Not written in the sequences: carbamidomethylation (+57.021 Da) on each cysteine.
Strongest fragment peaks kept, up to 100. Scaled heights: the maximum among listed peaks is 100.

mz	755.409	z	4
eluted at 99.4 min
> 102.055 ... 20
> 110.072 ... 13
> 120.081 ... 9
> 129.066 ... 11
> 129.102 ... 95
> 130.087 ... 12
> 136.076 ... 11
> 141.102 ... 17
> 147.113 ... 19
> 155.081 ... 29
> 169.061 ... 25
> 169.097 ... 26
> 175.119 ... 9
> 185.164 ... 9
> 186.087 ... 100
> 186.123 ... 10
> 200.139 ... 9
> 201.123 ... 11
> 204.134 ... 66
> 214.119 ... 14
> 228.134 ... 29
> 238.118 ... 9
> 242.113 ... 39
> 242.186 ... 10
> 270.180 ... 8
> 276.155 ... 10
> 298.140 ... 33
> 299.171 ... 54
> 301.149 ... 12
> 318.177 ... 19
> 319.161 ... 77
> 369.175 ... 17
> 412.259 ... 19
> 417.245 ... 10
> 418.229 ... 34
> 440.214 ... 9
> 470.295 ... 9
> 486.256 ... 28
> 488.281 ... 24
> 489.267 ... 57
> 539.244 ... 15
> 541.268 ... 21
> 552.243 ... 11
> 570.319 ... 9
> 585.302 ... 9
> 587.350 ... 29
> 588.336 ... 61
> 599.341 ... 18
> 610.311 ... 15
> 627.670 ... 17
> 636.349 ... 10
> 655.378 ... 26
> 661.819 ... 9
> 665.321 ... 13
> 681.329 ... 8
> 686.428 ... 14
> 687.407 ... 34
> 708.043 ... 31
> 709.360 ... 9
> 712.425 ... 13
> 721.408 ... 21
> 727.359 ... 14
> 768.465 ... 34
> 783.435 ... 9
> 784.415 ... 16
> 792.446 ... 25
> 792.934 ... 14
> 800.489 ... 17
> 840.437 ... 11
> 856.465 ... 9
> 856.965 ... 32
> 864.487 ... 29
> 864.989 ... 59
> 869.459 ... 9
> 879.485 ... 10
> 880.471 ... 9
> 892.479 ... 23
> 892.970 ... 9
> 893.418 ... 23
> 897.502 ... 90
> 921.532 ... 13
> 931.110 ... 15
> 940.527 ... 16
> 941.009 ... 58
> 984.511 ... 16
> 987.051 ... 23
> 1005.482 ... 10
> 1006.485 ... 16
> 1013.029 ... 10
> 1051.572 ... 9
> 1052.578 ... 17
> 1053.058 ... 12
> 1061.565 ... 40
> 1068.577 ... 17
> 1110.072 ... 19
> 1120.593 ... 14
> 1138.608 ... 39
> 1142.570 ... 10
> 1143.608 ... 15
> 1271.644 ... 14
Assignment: GQIIKDIEPGSPAEAAGLKNNDLVVAVN[Deamidated]GK
Probability: 95%
Chemical formula: C131H220N36O45
Bonds covered: 23 of 29
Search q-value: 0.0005
Taxon: Mus musculus
Measured neutral mass: 3017.607 Da
Order not fixed by the main ion series: G1-Q2, K5-D6, G17-L18, N20-D22
Marked peaks:
  102.055 imm(E)
  129.066 int(AG)
  129.102 y1-H2O
  130.087 y1-NH3
  141.102 int(PA-CO)
  147.113 y1
  155.081 int(PG)
  169.061 b2-NH3
  169.097 int(PA)
  186.087 b2
  186.123 y2-H2O
  204.134 y2
  242.113 int(PGS)
  242.186 int(IK)
  270.180 int(VVA)
  298.140 int(PAE)
  299.171 b3
  301.149 y3-H2O
  319.161 y3
  369.175 int(PAEA)
  412.259 b4
  418.229 y4
  440.214 int(PAEAA)
  470.295 int(IIKD)
  486.256 int(KDIE)
  489.267 y5
  539.244 int(PGSPAE)
  588.336 y6
  627.670 y19^3
  636.349 y12^2
  655.378 b6
  687.407 y7
  708.043 y22^3
  709.360 b14-H2O^2
  721.408 y14^2
  768.465 b7
  783.435 y16-H2O^2
  792.446 y16^2
  800.489 y8
  856.965 y17^2
  879.485 b8-H2O
  880.471 b8-NH3
  892.479 y18^2
  897.502 b8
  941.009 y19^2
  984.511 y20^2
  1013.029 y21^2
  1051.572 b10
  1053.058 y22-NH3^2
  1061.565 y22^2
  1110.072 b22^2
  1120.593 b11-H2O
  1138.608 b11
  1143.608 y11

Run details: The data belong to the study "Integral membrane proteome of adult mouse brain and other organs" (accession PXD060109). Origin (species): Mus musculus. Sample details: genotype: wild type; material: kidney; extract: integral membrane fraction (carbonate-extracted); time: adult. Proteolysis was carried out with trypsin.